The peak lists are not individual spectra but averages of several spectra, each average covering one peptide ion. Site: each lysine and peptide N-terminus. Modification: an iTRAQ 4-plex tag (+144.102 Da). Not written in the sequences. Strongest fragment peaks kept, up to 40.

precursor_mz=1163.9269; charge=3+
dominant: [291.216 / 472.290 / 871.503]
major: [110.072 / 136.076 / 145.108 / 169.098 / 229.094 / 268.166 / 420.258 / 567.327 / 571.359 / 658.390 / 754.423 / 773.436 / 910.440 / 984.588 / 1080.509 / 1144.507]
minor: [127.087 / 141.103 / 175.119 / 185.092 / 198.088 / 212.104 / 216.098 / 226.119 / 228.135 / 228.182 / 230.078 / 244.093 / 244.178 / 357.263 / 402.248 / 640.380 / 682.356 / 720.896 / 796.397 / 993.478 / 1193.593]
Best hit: VIDVSNVIGTNTTPAVYSGSLLSM(ox)NNDFEK (good)
Theoretical neutral mass: 3488.7589 Da | Cleavages seen: 14 of 29 | Organism: Plasmodium falciparum | Order not shown by the fragments: N6-V7, G9-L22, S23-M24
Explained peaks:
y1 291.216
y2 420.258
y3 567.327
y4 682.356
y5 796.397
y6 910.440
y8 1144.507
b1 244.178
b2 357.263
b3 472.290
b4 571.359
b5 658.390
b7 871.503
b8 984.588
y2-H2O 402.248
y7-CH4SO 993.478
y8-CH4SO 1080.509
y9-CH4SO 1193.593
b5-H2O 640.380
b6-H2O 754.423
int(PA-CO) 141.103
int(PA) 169.098
int(TN-H2O) 198.088
int(TN) 216.098
int(NN) 229.094
int(ND) 230.078
int(PAV) 268.166
Y immonium 136.076
intact tag 145.108

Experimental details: Biological source: Plasmodium falciparum. Fragmentation | HCD.